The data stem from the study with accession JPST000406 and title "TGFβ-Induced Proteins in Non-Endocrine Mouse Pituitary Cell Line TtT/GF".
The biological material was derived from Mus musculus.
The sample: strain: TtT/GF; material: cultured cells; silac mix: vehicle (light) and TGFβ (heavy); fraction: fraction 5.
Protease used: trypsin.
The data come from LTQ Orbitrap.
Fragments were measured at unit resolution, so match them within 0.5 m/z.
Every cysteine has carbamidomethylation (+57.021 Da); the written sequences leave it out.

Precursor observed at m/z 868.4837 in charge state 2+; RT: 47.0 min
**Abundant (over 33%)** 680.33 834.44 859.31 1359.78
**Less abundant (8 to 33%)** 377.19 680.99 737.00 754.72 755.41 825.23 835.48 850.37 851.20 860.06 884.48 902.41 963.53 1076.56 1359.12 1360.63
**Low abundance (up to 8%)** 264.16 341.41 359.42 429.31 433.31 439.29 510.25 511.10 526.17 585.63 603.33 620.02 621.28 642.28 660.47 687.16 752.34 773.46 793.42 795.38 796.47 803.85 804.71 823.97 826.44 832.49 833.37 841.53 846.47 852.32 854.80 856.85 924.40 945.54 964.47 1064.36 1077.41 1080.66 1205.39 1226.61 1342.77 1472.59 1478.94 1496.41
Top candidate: EK[Label:13C(6)]LPGELEPVQAAQSK[Label:13C(6)]
Reliability: 0.99
PTMs: a heavy SILAC label on K2 and a heavy SILAC label on K16
Chemical formula: C63[13C]12H126N20O26
Calculated monoisotopic mass: 1734.9555 Da
Matched intensity: 64%
Backbone bonds with an ion: 8 of 15
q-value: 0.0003
Taxon: Mus musculus
Marked peaks: 264.16 -> b(2); 377.19 -> b(3); 439.29 -> y(4); 510.25 -> y(5); 603.33 -> y(11)++; 621.28 -> y(6)-NH3; 642.28 -> b(6)-H2O; 660.47 -> b(6); 680.33 -> y(13)++; 737.00 -> y(14)++; 755.41 -> b(7)-H2O; 773.46 -> b(7); 834.44 -> y(8); 835.48 -> y(8) M+1; 859.31 -> parent-H2O++; 884.48 -> b(8)-H2O; 902.41 -> b(8); 945.54 -> y(9)-H2O; 963.53 -> y(9); 964.47 -> y(9) M+1; 1076.56 -> y(10); 1077.41 -> y(10) M+1; 1080.66 -> b(10)-H2O; 1226.61 -> b(11); 1359.78 -> y(13); 1360.63 -> y(13) M+1